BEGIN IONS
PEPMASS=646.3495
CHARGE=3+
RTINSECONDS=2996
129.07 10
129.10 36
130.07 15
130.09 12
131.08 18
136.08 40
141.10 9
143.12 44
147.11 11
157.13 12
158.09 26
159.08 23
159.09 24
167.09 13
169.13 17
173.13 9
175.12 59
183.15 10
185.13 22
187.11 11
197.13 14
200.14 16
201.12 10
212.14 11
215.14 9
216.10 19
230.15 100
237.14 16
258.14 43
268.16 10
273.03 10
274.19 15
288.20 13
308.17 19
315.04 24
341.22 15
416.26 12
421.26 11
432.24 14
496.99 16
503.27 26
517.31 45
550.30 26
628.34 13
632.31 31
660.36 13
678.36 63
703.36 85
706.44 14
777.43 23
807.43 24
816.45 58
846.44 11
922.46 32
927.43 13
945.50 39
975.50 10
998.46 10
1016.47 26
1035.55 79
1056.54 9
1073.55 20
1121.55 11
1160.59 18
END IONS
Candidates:
1. VHALEQVSQELE(+57.02)TQLR | 40%
2. something else | 60%
Ions assigned: b6 at 678.36, y1 at 175.12, y6 at 816.45, y4 at 517.31, y7 at 945.50, b5 at 550.30, y1-NH3 at 158.09, b7 at 777.43, y8 at 1073.55, b3 at 308.17, y9 at 1160.59, b2 at 237.14, y2 at 288.20, y3 at 416.26, b8-H2O at 846.44, b10 at 1121.55, b4 at 421.26, y8-NH3 at 1056.54

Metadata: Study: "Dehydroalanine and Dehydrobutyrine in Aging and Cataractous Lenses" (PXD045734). Source species: Homo sapiens. Recorded for this sample: material: lens fiber cells; extract: urea-insoluble fraction; lens region: cortex. Digestion enzyme: trypsin. MS/MS on Q Exactive, fragmentation by HCD.